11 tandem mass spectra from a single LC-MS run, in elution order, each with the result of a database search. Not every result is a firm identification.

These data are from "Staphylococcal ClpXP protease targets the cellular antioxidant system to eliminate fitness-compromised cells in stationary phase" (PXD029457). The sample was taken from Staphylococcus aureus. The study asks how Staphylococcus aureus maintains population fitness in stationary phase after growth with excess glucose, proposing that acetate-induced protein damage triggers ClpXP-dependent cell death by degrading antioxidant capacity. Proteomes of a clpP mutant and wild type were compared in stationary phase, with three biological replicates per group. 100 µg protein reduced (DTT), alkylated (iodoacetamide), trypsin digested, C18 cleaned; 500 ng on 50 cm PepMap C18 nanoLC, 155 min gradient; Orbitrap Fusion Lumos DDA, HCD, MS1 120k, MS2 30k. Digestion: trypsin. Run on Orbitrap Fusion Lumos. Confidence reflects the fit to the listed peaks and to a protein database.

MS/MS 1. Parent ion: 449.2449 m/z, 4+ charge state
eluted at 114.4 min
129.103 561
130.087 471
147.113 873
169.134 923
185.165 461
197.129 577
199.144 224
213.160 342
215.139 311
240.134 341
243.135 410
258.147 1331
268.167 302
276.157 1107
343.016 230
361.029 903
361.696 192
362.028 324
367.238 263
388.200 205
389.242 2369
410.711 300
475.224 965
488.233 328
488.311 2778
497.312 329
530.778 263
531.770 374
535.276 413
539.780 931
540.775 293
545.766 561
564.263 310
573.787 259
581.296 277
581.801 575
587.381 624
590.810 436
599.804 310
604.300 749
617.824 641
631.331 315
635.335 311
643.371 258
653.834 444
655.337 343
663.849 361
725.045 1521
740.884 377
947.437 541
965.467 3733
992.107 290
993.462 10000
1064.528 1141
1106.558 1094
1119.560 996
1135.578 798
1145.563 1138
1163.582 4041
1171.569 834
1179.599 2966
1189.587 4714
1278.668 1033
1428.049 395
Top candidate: VPVATGSLTELTVVLEK, carrying a calcium ion in place of two protons (+37.947 Da) at an undetermined site (confidence 90%)
Peak labels:
y1-H2O+	129.103
y1-NH3+	130.087
y1+	147.113
a2+	169.134
int(VL-CO)	185.165
b2+	197.129
int(VV)	199.144
int(VL)	213.160
int(LT)	215.139
int(LE)	243.135
y2-H2O+	258.147
int(PVA)	268.167
y2+	276.157
b4+	367.238
y3+	389.242
y4+	488.311
y9++	535.276
y5+	587.381
y11++	635.335
y12-NH3++	655.337
y12++	663.849
y14-H2O++	740.884
a10+	965.467
b10+	993.462
b11+	1106.558
b12-H2O+	1189.587

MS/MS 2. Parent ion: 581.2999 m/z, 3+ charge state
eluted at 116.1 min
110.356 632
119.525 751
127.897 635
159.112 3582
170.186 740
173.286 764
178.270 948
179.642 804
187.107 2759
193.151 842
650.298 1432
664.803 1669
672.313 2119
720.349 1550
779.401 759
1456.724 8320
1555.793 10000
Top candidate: no confident match

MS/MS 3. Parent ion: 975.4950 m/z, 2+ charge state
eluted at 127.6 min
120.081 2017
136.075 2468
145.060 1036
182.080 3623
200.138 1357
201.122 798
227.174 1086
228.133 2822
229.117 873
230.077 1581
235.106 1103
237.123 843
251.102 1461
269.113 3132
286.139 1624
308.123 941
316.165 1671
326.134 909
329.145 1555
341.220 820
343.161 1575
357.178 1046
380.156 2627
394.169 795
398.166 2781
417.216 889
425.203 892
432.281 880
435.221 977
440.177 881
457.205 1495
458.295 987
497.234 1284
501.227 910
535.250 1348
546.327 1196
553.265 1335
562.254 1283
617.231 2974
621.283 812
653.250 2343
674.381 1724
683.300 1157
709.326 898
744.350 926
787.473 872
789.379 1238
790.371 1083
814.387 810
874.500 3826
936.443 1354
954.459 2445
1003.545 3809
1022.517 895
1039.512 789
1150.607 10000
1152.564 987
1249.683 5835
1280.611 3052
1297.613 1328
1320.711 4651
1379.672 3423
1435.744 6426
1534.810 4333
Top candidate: unassigned

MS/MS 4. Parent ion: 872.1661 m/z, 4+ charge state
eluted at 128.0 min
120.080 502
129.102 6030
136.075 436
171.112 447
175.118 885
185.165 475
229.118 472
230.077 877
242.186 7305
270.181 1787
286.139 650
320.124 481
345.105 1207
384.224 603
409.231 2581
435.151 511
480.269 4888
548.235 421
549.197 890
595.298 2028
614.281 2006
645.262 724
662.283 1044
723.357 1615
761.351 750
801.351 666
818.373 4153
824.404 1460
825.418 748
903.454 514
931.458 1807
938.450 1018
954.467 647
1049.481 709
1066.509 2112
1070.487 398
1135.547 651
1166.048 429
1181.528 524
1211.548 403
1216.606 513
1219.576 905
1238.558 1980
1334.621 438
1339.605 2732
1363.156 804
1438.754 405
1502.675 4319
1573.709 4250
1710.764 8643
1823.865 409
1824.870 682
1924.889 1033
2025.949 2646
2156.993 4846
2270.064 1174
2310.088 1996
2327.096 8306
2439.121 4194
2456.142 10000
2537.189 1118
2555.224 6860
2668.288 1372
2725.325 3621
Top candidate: (cam)-VLNDDFGLVEGLMTTIHAYTGDQNTQDAPHR (confidence 70%)
Peak labels:
immonium F	120.080
a1+	129.102
immonium Y	136.075
int(GL)	171.112
y1+	175.118
int(VE)	229.118
int(ND)	230.077
a2+	242.186
b2+	270.181
int(VEG)	286.139
int(DFG)	320.124
int(NDD)	345.105
b3+	384.224
y3+	409.231
int(DDFG)	435.151
y4+	480.269
y5+	595.298
b5+	614.281
y6+	723.357
b6+	761.351
b7-NH3+	801.351
b7+	818.373
y7+	824.404
b8+	931.458
y8+	938.450
y9-NH3+	1049.481
y9+	1066.509
y19-NH3++	1070.487
y20++	1135.547
y10+	1181.528
b11+	1216.606
y22-H2O++	1219.576
y11+	1238.558
y12+	1339.605
y25++	1363.156
y13+	1502.675
y14+	1573.709
y15+	1710.764
y16+	1823.865
y16+ 13C	1824.870
y17+	1924.889
y18+	2025.949
y19+	2156.993
y20+	2270.064
y21-NH3+	2310.088
y21+	2327.096
y22-NH3+	2439.121
y22+	2456.142
y23-H2O+	2537.189
y23+	2555.224
y24+	2668.288
y25+	2725.325

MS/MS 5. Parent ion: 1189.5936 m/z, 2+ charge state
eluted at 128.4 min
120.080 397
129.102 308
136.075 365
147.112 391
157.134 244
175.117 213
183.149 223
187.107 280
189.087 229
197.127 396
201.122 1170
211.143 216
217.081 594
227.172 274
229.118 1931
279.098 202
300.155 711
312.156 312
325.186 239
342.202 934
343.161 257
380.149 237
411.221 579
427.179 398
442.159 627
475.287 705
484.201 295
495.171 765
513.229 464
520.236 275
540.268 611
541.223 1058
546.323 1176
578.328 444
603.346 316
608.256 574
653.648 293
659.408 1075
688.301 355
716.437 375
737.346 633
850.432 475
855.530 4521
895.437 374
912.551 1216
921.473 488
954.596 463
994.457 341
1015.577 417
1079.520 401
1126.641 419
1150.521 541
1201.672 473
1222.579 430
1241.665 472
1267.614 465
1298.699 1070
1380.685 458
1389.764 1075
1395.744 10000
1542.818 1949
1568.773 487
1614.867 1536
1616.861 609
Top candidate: DLLSEYDFPGDD(cam)VPVIAGSALK (confidence 70%)
Peak labels:
immonium F	120.080
y1-H2O+	129.102
immonium Y	136.075
y1+	147.112
int(SE-CO)	189.087
int(VP)	197.127
a2+	201.122
int(SE)	217.081
b2+	229.118
int(YD)	279.098
b3+	342.202
b4-H2O+	411.221
int(PGDD(cam))	442.159
y5+	475.287
int(DD(cam)VP)	484.201
int(SEYD)	495.171
b5-H2O+	540.268
int(PGDD(cam)V)	541.223
y6+	546.323
y7+	659.408
y9+	855.530
y10+	954.596
y11+	1126.641
y12+	1241.665
y13+	1298.699
y14+	1395.744
y15+	1542.818

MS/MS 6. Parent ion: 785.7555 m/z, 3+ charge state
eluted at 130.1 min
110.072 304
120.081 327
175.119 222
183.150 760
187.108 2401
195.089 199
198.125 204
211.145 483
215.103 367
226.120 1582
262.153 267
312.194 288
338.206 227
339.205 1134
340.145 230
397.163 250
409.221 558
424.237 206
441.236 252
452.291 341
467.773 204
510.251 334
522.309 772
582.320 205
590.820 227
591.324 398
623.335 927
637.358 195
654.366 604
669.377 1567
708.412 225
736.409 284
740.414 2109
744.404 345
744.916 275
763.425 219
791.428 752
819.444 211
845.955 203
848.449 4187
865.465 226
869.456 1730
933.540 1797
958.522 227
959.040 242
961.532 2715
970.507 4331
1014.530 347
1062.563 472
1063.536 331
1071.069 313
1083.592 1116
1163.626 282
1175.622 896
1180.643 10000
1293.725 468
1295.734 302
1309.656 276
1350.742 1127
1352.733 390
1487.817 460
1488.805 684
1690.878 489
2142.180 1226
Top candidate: DVPQIIW(ox)HGLPLTEAFLFSR (confidence 70%)
Peak labels:
immonium H	110.072
immonium F	120.081
y1+	175.119
int(LP-CO)	183.150
a2+	187.108
int(HG)	195.089
int(PQ-CO)	198.125
int(LP)	211.145
b2+	215.103
int(PQ)	226.120
y2+	262.153
int(PLT)	312.194
int(PQI)	339.205
int(W(ox)H)	340.145
int(W(ox)HG)	397.163
y3+	409.221
int(PLTE)	441.236
int(PQII)	452.291
int(IW(ox)HG)	510.251
y4+	522.309
y10-NH3++	582.320
y10++	590.820
int(PQIIW(ox))	654.366
y5+	669.377
y6+	740.414
y13++	744.404
int(PQIIW(ox)H)	791.428
y7+	869.456
y16++	958.522
y8+	970.507
y18-NH3++	1062.563
y18++	1071.069
y9+	1083.592
y10-NH3+	1163.626
b10+	1175.622
y10+	1180.643
y11+	1293.725
y12+	1350.742
y13+	1487.817

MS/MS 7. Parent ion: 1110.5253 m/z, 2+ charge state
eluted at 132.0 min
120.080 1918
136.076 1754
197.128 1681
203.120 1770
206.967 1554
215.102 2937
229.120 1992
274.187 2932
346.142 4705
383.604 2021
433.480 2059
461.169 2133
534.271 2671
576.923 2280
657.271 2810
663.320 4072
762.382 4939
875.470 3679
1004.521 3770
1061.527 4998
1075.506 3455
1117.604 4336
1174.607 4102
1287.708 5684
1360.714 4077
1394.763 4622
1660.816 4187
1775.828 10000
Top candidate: VDMVDDEELLE(cam)LVEMEVR (confidence 75%)
Peak labels:
b2+	215.102
int(VE)	229.120
y2+	274.187
b3+	346.142
int(DMVD)	461.169
y4+	534.271
y5+	663.320
y6+	762.382
y7+	875.470
y8+	1061.527
y9+	1174.607
y10+	1287.708
y13+	1660.816
y14+	1775.828

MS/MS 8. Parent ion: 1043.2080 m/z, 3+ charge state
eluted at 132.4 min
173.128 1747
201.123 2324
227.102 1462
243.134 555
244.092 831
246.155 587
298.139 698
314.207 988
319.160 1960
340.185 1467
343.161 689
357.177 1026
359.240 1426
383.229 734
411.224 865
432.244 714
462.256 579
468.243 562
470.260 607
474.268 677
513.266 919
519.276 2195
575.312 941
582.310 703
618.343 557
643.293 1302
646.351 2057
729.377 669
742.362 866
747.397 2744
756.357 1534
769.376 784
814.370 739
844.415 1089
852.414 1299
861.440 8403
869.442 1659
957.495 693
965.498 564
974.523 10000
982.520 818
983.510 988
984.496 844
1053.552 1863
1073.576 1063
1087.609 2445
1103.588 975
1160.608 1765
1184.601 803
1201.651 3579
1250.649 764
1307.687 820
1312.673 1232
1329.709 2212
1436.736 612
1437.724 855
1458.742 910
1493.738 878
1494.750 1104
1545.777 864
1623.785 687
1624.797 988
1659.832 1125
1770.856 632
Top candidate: AVENVNEIIAPEIIEGEFSVLDQVSID(cam)K (confidence 75%)
Peak labels:
int(SI-CO)	173.128
int(SI)	201.123
int(PE)	227.102
int(EI)	243.134
int(EN)	244.092
int(APE)	298.139
y2+	319.160
int(PEI)	340.185
int(VEN)	343.161
int(NEI)	357.177
int(IAPE)	411.224
y3+	432.244
int(NEII)	470.260
b5+	513.266
y4+	519.276
int(PEIIE)	582.310
y5+	618.343
y6-NH3+	729.377
b7+	756.357
y7-NH3+	844.415
b8-NH3+	852.414
y7+	861.440
b8+	869.442
y8-NH3+	957.495
b9-NH3+	965.498
y8+	974.523
b9+	982.520
b10+	1053.552
y9+	1073.576
y10+	1160.608
y11+	1307.687
y12+	1436.736
y13+	1493.738
y13+ 13C	1494.750

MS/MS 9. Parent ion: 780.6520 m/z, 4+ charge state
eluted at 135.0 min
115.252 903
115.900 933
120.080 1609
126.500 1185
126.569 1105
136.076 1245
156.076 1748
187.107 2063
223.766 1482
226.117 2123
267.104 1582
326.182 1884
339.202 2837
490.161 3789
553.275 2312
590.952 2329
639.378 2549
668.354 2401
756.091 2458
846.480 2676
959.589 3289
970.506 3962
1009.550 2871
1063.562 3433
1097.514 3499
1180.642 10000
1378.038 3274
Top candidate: LGDLAPTLLDLLNVEQPEDM(ox)TGESLIK(ac)H (confidence 40%)
Peak labels:
y1+	156.076
y2+	326.182
y15+++	590.952
y5+	639.378
b7+	668.354
b10+	1009.550

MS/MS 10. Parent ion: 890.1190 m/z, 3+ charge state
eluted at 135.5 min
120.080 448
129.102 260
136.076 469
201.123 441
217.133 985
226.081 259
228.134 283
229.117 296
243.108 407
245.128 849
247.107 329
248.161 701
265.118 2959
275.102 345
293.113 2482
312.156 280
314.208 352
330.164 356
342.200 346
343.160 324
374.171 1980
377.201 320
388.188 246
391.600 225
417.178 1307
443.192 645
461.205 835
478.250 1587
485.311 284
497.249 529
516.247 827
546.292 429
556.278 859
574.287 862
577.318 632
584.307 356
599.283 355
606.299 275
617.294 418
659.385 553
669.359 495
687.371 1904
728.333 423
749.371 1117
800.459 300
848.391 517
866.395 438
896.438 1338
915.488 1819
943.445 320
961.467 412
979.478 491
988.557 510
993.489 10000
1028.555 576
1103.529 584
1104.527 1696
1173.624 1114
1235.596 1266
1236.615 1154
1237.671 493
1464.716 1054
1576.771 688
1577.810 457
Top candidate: EYLPFESLILDLNQPFD(cam)VTETK (confidence 90%)
Monoisotopic mass: 2667.3320 Da; Error: +1.2 ppm
Peak labels:
immonium F	120.080
y1-H2O+	129.102
immonium Y	136.076
int(SL)	201.123
int(PF-CO)	217.133
int(LN)	228.134
int(LD)	229.117
int(NQ)	243.108
int(PF)	245.128
y2+	248.161
a2+	265.118
b2-H2O+	275.102
b2+	293.113
int(ESL-H2O)	312.156
int(SLI)	314.208
int(ESL)	330.164
int(ILD)	342.200
int(DLN)	343.160
int(PFE)	374.171
y3+	377.201
b3-H2O+	388.188
int(PFD(cam))	417.178
int(PFES)	461.205
y4+	478.250
y8++	497.249
int(PFD(cam)V)	516.247
int(PFESL)	574.287
y5+	577.318
int(PFD(cam)VT)	617.294
int(PFESLI)	687.371
y6+	749.371
b7-H2O+	848.391
b7+	866.395
y7+	896.438
b8-H2O+	961.467
b8+	979.478
y8+	993.489
y9-H2O+	1103.529
y9-NH3+	1104.527
y10+	1235.596
y13+	1576.771

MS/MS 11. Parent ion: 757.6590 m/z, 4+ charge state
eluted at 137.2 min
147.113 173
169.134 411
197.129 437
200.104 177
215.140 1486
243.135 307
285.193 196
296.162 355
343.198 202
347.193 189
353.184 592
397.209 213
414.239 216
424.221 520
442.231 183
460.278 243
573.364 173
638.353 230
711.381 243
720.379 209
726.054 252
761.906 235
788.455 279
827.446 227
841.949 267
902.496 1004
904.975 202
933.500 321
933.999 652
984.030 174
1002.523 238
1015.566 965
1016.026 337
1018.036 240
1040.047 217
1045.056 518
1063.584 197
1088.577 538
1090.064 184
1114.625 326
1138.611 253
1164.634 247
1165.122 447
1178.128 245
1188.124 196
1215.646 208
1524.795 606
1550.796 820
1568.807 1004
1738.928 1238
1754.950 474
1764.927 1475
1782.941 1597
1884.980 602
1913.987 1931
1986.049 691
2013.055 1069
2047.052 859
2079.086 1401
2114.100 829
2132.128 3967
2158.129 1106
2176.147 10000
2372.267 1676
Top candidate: unknown